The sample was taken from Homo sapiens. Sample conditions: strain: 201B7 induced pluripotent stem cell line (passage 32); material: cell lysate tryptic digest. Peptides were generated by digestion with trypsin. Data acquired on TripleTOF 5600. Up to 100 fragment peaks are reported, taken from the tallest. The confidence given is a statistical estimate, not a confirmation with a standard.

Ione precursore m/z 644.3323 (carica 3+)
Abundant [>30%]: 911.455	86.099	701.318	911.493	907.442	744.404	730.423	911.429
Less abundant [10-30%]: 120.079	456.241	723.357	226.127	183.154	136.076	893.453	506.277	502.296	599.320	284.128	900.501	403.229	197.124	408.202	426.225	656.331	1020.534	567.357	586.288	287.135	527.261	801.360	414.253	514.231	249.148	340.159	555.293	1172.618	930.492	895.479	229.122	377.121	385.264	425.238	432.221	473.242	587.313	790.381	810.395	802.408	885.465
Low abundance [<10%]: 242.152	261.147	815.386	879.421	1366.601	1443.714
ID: YGPIVDVYIPLDFYTR
Probability: 0.90
Modified residues: none | Formula: C94H135N19O25 | Precursor error: -6.5 ppm | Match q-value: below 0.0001 | Taxon: Homo sapiens | Residues the ladder does not order: Y1-V7, P10-L11, F13-R16
Matched peaks: y7 911.455 | imm L/I 86.099 | y5 701.318 | b8 907.442 | b7 744.404 | imm F 120.079 | y7(2+) 456.241 | imm Y 136.076 | y7-H2O 893.453 | b9 1020.534 | y4 586.288 | int PIVD 425.238